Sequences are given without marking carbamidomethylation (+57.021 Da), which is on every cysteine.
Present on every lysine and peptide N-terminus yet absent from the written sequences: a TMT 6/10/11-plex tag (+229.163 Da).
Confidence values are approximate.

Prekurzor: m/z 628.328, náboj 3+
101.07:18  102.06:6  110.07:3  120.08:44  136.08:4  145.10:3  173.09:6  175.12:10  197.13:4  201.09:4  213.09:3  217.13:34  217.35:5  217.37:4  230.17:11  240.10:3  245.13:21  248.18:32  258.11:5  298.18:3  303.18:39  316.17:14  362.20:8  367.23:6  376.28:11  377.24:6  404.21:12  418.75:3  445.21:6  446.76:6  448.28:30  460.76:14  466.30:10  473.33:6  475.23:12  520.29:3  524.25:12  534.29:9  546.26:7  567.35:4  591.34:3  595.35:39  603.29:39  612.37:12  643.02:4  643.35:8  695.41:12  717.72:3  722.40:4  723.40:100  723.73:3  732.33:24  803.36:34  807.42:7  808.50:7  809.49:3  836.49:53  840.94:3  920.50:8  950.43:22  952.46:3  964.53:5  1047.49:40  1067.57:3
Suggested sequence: FAFQLPFAEGAGDGAR, 0.99
Modifications: only the fixed ones
Explained intensity: 75%
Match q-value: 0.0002
From protein: Protein phosphatase 1, regulatory subunit 3F (Ppp1r3f, A0A8I6AHW4)
Position in protein: 242-257
Protein's organism: Rattus norvegicus
Neutral mass: 1881.962 Da
Stretches of unproven order: G12-D13, G14-A15
Assignments: {"175.12": "y1", "303.18": "y3", "475.23": "y5", "546.26": "y6", "603.29": "y7", "732.33": "y8", "803.36": "y9", "950.43": "y10", "1047.49": "y11", "524.25": "y11++", "377.24": "b1", "448.28": "b2", "595.35": "b3", "723.40": "b4", "836.49": "b5", "567.35": "a3", "695.41": "a4", "808.50": "a5", "173.09": "int. AE-CO", "201.09": "int. AE", "217.13": "int. PF-CO", "240.10": "int. AEG-H2O", "245.13": "int. PF", "258.11": "int. AEG", "316.17": "int. PFA", "445.21": "int. PFAE", "101.07": "imm. Q", "102.06": "imm. E", "120.08": "imm. F", "230.17": "tag ion"}

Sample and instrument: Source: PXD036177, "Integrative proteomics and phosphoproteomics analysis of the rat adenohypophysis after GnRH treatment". The sample analysed here came from Rattus norvegicus. Recorded for this sample: material: adenohypophysis; multiplexed conditions: negative control and GnRH (gonadorelin) treated. Enzymatic digestion was performed using trypsin. The peptide ions were fragmented by HCD; the mass spectrometer was Q Exactive HF.